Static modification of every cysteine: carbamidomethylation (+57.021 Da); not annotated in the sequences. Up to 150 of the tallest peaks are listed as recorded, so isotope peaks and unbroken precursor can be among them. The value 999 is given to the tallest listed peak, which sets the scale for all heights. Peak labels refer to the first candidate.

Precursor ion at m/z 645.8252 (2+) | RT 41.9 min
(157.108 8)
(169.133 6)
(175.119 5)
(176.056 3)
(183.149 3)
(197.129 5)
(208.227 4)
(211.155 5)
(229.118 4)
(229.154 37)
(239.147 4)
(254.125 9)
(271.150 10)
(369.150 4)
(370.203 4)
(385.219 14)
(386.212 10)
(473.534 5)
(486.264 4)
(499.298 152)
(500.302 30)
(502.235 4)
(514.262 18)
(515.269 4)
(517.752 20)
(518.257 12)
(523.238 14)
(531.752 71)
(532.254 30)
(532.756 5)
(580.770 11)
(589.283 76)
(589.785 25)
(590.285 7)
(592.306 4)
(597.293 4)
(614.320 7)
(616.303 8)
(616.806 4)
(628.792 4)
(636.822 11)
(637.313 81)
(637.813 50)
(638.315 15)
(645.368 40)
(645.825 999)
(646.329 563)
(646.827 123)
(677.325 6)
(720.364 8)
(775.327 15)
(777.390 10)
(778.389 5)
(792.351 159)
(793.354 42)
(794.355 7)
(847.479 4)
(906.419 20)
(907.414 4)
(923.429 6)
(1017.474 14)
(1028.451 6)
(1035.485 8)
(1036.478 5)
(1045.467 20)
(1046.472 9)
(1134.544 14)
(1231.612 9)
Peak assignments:
229.154 y2
499.298 y4
614.320 y5
777.390 y6
1134.544 y9
385.219 b3
514.262 b4
677.325 b5
792.351 b6
531.752 b8++
597.293 y5-NH3
239.147 b2-NH3
775.327 b6-NH3
1045.467 b8-NH3
523.238 b8-NH3++
486.264 a4
636.822 precursor-H2O++
637.313 precursor-NH3++
645.825 precursor++
229.118 int(VE)
271.150 int(NR)
500.302 y4 iso1
515.269 b4 iso1
532.254 b8++ iso1
532.756 b8++ iso2
637.813 precursor-NH3++ iso1
638.315 precursor-NH3++ iso2
646.329 precursor++ iso1
646.827 precursor++ iso2
778.389 y6 iso1
793.354 b6 iso1
794.355 b6 iso2
1046.472 b8-NH3 iso1
Sequences that fit:
1. RVEEYDNRPL [confident, 99%]
Mods: none | Elemental formula: C55H87N17O19 | Precursor error: -0.4 ppm | Bond coverage: 6 of 9 | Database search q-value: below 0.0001 | Source protein: Lipopolysaccharide assembly protein A domain-containing protein (aq_1558, O67508) | Organism: Aquifex aeolicus | Precursor neutral mass: 1289.636 Da | Order not shown by the fragments: V2-E3, N7-R8, P9-L10

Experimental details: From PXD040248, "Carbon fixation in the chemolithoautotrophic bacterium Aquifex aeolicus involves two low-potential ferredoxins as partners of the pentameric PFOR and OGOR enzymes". Species sampled: Aquifex aeolicus. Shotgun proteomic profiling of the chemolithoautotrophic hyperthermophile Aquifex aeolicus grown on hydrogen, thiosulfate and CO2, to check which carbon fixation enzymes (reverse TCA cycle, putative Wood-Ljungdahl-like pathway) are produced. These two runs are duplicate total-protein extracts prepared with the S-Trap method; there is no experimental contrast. Experimental condition: strain: VF5; material: cells; medium: SME mineral medium with thiosulfate under H2/CO2; time: late exponential phase; extract: total protein extract (5% SDS), S-Trap digestion. Proteolysis was carried out with trypsin. Setup: Q Exactive, HCD.